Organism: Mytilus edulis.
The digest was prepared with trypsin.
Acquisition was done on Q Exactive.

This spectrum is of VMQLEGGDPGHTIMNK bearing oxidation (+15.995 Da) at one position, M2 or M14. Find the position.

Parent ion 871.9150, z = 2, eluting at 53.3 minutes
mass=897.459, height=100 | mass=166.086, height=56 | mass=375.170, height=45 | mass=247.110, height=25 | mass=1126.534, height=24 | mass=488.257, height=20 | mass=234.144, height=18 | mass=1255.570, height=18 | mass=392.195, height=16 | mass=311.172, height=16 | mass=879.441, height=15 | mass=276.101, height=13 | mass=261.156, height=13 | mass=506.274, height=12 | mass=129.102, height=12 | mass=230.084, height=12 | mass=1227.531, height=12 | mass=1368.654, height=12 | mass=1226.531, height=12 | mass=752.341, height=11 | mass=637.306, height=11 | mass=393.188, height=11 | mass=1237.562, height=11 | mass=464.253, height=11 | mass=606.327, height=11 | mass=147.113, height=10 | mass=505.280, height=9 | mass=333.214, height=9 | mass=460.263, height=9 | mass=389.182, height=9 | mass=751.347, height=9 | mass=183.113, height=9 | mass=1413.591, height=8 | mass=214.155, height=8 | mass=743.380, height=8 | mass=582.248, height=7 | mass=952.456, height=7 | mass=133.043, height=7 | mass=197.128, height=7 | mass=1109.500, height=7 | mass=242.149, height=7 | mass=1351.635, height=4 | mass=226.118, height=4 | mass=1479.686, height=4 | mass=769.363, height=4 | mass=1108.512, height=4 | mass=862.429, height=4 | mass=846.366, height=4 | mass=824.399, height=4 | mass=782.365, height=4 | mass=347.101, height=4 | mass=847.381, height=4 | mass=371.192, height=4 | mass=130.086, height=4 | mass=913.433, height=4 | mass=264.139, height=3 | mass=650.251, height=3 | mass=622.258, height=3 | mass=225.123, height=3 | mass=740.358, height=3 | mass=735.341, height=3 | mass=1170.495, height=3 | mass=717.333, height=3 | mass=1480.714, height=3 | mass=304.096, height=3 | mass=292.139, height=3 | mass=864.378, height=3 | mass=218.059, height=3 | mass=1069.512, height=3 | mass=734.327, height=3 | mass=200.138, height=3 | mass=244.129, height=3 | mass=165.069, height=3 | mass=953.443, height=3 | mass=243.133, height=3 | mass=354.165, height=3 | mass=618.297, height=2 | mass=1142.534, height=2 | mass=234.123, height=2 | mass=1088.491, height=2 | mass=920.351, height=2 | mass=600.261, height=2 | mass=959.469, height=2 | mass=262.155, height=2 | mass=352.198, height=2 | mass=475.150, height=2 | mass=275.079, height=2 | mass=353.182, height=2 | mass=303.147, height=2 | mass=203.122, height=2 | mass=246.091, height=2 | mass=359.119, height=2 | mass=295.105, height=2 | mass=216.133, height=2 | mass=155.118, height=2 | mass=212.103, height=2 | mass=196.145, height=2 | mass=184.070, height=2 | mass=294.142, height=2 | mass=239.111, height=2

ion(s): b2 at 247.110, b3 at 375.170 and y8 at 897.459 | fits: M2 | does not fit: M14. Answer: M2 (VM[Oxidation]QLEGGDPGHTIMNK).

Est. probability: 0.99
Matched peaks:
y1 147.113
y2 261.156
y3 392.195
y4 505.280
y5 606.327
y6 743.380
y8 897.459
y10 1069.512
y11 1126.534
y12 1255.570
y13 1368.654
b2 247.110
b3 375.170
b4 488.257
b8 846.366
b13 1351.635
y1-H2O 129.102
y1-NH3 130.086
y2-NH3 244.129
y11-H2O 1108.512
y11-NH3 1109.500
y12-H2O 1237.562
y14-NH3 1479.686
b2-CH4SO 183.113
b3-CH4SO 311.172
b8-CH4SO 782.365
int. QL-CO 214.155
int. LE-H2O 225.123
int. QL 242.149
int. LE 243.133
int. MN 246.091
int. M[Oxidation]Q 276.101
int. PGH 292.139
int. HTI 352.198
int. QLE-H2O 353.182
int. EGGD 359.119
int. QLE 371.192
int. M[Oxidation]QL 389.182
int. PGHT 393.188
int. PGHTI 506.274